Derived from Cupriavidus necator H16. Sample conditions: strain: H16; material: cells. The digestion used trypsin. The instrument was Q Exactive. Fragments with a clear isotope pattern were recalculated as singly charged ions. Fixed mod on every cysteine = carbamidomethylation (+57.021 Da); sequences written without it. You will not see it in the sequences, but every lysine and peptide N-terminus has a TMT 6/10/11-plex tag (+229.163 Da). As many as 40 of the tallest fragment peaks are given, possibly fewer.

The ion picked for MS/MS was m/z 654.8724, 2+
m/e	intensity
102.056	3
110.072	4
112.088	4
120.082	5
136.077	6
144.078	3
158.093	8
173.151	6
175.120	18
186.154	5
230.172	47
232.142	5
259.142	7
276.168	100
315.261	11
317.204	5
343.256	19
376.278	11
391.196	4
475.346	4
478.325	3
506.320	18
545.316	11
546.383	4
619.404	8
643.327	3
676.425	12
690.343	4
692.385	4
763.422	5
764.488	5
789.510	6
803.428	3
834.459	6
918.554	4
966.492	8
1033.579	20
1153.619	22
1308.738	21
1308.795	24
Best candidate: LYIGLEDTR
Confidence: 99%
Modified residues: only the fixed ones
Elemental formula: C56[13C]4H98N13[15N]O18
Calculated monoisotopic mass: 1307.7288 Da
Precursor error: +1.1 ppm
Share of listed intensity explained: 72%
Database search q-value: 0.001
Protein's organism: Cupriavidus necator
Observed mass: 1307.730 Da
Residues the ladder does not order: none
Annotation:
y(2)	276.17
cleaved tag	230.17
precursor	1308.74
b(7)	1033.58
b(1)	343.26
y(1)	175.12
b(2)	506.32
b(4)	676.43
a(1)	315.26
y(1)-NH3	158.09
y(8)	966.49
b(3)	619.40
y(2)-NH3	259.14
b(5)	789.51
Y immonium	136.08
b(6)	918.55
y(6)	690.34
y(3)	391.20
R-NH3 immonium	112.09
a(2)	478.33
y(7)	803.43
E immonium	102.06